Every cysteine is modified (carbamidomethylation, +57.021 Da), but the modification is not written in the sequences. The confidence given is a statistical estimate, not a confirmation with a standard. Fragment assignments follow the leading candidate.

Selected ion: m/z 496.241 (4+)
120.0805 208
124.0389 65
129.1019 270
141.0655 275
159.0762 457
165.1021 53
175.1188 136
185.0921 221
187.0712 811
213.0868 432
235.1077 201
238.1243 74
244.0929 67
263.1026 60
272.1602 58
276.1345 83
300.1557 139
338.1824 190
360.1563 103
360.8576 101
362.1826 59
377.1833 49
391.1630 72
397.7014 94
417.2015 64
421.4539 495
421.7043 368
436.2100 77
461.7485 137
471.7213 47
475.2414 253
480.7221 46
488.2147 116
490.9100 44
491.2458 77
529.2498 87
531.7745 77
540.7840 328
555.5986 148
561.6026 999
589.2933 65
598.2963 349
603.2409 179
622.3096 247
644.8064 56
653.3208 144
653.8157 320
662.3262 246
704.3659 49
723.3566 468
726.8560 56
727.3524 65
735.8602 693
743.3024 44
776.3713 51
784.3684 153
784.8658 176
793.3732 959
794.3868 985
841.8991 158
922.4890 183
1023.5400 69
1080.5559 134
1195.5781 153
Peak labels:
mz,ion
120.0805,immonium F
159.0762,a2+
175.1188,y1+
185.0921,internal PD-CO
187.0712,b2+
213.0868,internal PD
235.1077,internal DF-CO
238.1243,y3++
244.0929,internal QD
263.1026,internal DF
272.1602,a3+
276.1345,internal FQ
300.1557,b3+
338.1824,y2+
360.1563,internal PDF
360.8576,y9+++
362.1826,y5++
391.1630,internal DFQ
397.7014,y6++
421.4539,y14++++
421.7043,y14++++ isotope
461.7485,y7++
475.2414,y3+
488.2147,internal PDFQ
490.9100,y12+++
491.2458,y12+++ isotope
529.2498,y13+++
531.7745,y9-H2O++
540.7840,y9++
561.6026,y14+++
589.2933,y10-H2O++
598.2963,y10++
603.2409,internal PDFQD
622.3096,y4+
653.3208,y11-H2O++
653.8157,y11-NH3++
662.3262,y11++
723.3566,y5+
726.8560,y12-H2O++
727.3524,y12-NH3++
735.8602,y12++
784.3684,y13-H2O++
784.8658,y13-NH3++
793.3732,y13++
794.3868,y6+
841.8991,y14++
922.4890,y7+
1023.5400,y8+
1080.5559,y9+
1195.5781,y10+
Shortlist:
1) GELPDFQDGTKATFHYR | near certain, 99%
Modifications: none; Formula: C89H128N24O28; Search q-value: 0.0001; Source protein: AH receptor-interacting protein (AIP, O00170); Position in protein: 23-39

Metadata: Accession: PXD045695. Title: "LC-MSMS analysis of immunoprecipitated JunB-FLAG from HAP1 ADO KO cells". Species of origin: Homo sapiens. Sample details: strain: HAP1; material: cells; genotype: ADO knockout, transfected with JUNB-FLAG plasmid; health: chronic myelogenous leukemia derived cell line; treatment: non-targeting control siRNA; dose: 25 nM siRNA; medium: IMDM; extract: JUNB-FLAG immunoprecipitation (Flag-Trap), Arg-C digest. MS/MS on Orbitrap Eclipse, fragmentation by HCD.